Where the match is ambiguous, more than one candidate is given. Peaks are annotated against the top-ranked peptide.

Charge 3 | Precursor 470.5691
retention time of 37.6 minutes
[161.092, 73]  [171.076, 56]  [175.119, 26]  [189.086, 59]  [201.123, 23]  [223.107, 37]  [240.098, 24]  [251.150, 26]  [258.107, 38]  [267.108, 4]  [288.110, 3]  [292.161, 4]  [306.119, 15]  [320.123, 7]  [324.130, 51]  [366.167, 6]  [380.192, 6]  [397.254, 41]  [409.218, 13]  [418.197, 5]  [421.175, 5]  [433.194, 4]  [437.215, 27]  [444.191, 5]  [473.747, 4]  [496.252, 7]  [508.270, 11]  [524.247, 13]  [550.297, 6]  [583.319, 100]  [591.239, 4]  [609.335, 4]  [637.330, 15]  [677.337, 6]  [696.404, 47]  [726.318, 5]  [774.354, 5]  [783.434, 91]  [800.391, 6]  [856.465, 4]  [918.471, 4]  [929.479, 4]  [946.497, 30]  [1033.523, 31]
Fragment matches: 397.254 -> y3 | 583.319 -> y5 | 292.161 -> y5 2+ | 696.404 -> y6 | 783.434 -> y7 | 946.497 -> y8 | 473.747 -> y8 2+ | 1033.523 -> y9 | 189.086 -> b2 | 929.479 -> y8-NH3 | 171.076 -> b2-H2O | 258.107 -> b3-H2O | 161.092 -> a2 | 201.123 -> int. SL | 251.150 -> int. HL | 267.108 -> int. EH | 306.119 -> int. GEH-H2O | 324.130 -> int. GEH | 380.192 -> int. EHL | 437.215 -> int. LGEH
Interpretation: STSTSYSLGEHLK
Est. probability: 99%
Alternatives: none in contention
PTMs: none; Calculated monoisotopic mass: 1408.6834 Da; Precursor mass error: +1.5 ppm; Bonds covered: 7 of 12; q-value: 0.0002; From protein: Alpha-1-antitrypsin homolog (LOC106608112, A0A1S3SAE4); Residues: 324-336; Protein's organism: Salmo salar; Precursor neutral mass: 1408.685 Da; Specificity: one end was not made by the enzyme; Order taken from the database: S1-T2, S3-T4, G9-E10, H11-K13

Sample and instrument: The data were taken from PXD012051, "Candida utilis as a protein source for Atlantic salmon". Sample: Salmo salar. Cleaved with trypsin. The spectra were recorded on Q Exactive.